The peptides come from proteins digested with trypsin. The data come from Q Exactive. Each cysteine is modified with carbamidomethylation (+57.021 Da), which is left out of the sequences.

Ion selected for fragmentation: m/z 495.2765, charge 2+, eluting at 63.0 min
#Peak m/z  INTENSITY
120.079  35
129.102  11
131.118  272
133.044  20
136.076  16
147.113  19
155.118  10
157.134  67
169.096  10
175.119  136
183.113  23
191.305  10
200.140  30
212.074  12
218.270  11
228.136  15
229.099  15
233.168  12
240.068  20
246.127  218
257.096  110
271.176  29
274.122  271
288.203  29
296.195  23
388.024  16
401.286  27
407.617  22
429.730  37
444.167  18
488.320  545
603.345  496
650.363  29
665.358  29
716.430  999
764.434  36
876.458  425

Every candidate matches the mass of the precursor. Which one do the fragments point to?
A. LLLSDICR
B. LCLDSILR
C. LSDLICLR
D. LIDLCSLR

B, sequence LCLDSILR. Tally of matched b and y ions: 2 for A, 8 for B, 3 for C and 3 for D.

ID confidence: firm
Marked peaks: 175.12 = y_1 | 288.20 = y_2 | 401.29 = y_3 | 488.32 = y_4 | 603.35 = y_5 | 716.43 = y_6 | 876.46 = y_7 | 274.12 = b_2 | 271.18 = y_2-NH3 | 429.73 = y_7-H2O 2+ | 246.13 = a_2 | 133.04 = imm(C(cam))